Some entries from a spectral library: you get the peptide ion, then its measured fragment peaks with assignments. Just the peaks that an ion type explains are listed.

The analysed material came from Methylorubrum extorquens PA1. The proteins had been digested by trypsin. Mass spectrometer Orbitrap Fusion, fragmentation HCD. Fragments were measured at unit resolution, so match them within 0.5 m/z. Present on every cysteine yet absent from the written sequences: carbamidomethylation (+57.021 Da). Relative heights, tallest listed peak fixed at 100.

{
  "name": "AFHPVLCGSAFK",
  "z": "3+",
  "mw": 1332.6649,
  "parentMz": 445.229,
  "masses": [120.2, 129.1, 147.2, 191.2, 219.2, 294.1, 338.2, 356.1, 357.1, 365.2, 453.3, 509.2, 510.2, 524.4, 552.4, 553.3, 665.4, 669.4, 670.4, 782.4],
  "heights": [31.6, 18.6, 18.3, 11.8, 8.0, 43.3, 40.2, 100.0, 20.2, 10.7, 20.7, 52.6, 19.7, 25.7, 74.3, 20.9, 28.5, 55.4, 9.5, 8.7],
  "label": ["imm(F)", "y1-H2O", "y1", "a2", "b2", "y2", "b3-H2O", "b3", "b3+i", "y3", "b4", "y5", "y5+i", "a5", "b5", "b5+i", "b6", "y6", "y6+i", "y7"]
}
Probability: 0.99

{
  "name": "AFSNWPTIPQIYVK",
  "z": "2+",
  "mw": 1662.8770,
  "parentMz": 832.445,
  "masses": [120.2, 136.2, 159.1, 191.1, 219.0, 246.2, 288.1, 306.1, 402.2, 409.2, 410.3, 420.2, 530.0, 578.4, 589.2, 590.2, 606.3, 607.3, 622.9, 633.4, 650.4, 747.5, 748.4, 961.5, 1058.7, 1059.7, 1244.7],
  "heights": [9.9, 4.6, 24.1, 16.9, 18.2, 5.3, 4.9, 11.3, 9.8, 20.4, 4.3, 14.0, 7.9, 16.1, 16.6, 8.3, 35.7, 6.3, 8.7, 4.8, 10.0, 93.2, 11.7, 4.5, 100.0, 29.3, 6.1],
  "label": ["imm(F)", "imm(Y)", "imm(W)", "a2", "b2", "y2", "b3-H2O", "b3", "b4-H2O", "y3", "y3+i", "b4", "y9^2", "a5", "b5-NH3", "b5-NH3+i", "b5", "b5+i", "y10^2", "y5-NH3", "y5", "y6", "y6+i", "y8", "y9", "y9+i", "y10"]
}
Probability: 0.99